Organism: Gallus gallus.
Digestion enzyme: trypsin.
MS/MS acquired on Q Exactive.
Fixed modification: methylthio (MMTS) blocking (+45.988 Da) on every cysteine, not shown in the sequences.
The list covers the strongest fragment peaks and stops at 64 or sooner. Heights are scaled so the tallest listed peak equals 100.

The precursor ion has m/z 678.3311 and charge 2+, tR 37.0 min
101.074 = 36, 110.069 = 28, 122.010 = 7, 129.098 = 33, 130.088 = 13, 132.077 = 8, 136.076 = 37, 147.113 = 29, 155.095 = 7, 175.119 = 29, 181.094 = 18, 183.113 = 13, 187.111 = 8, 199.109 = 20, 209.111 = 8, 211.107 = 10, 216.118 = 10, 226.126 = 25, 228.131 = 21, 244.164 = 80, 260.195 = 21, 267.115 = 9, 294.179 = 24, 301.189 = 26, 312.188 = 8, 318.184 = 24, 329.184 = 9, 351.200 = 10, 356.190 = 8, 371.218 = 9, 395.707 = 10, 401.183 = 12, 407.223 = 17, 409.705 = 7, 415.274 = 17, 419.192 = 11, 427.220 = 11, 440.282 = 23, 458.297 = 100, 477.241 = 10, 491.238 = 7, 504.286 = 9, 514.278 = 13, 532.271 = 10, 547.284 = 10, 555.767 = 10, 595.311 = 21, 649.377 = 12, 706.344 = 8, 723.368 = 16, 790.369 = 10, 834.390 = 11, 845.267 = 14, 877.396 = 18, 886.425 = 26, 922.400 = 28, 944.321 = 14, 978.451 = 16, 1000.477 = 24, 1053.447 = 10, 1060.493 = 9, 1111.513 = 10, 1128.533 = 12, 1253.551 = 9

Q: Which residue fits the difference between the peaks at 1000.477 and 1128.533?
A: The difference is 128.056, which corresponds to glutamine (Q), residue mass 128.059.

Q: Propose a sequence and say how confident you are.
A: LNQNYQSTYPK
Confidence: secure

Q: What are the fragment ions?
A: 244.164 y2, 136.076 imm. Y, 147.113 y1, 886.425 y7, 1000.477 y8, 595.311 y5, 228.131 b2, 407.223 y3, 723.368 y6, 130.088 y1-NH3, 1128.533 y9, 211.107 b2-NH3, 1111.513 y9-NH3, 555.767 y9-H2O++, 356.190 b3, 706.344 y6-NH3
Further peaks fit a co-eluting peptide: CGQEEHDVLTSNEEDRK (3+, m/z 678.95): 547.284 y4, 790.369 y6, 877.396 y7, 944.321 b8, 978.451 y8